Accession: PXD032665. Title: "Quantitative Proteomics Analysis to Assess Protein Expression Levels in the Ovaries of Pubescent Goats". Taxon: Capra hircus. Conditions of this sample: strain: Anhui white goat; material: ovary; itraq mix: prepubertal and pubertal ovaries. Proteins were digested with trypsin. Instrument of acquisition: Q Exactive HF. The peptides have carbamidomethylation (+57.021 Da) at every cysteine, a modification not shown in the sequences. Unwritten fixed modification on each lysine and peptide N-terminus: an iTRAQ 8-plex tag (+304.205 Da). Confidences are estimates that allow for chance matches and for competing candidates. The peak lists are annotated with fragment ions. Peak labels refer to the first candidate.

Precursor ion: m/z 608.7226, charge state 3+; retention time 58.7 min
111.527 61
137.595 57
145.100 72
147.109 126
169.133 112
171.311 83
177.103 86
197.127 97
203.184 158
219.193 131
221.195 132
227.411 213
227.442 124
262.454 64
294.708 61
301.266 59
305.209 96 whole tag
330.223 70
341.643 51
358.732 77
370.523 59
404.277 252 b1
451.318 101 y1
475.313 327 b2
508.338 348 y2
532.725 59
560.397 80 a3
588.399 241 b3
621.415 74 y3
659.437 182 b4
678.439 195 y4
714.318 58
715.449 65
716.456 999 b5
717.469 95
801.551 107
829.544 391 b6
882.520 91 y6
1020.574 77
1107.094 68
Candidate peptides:
#1 VALAGILGFGLGK (very high, 99%)
Modifications: only the fixed ones
Formula: C72[13C]14H146N20[15N]2O20
Calculated mass: 1823.1494 Da
Error: -1.9 ppm
Bond coverage: 11 of 12
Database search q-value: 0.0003
Order not fixed by the main ion series: G8-F9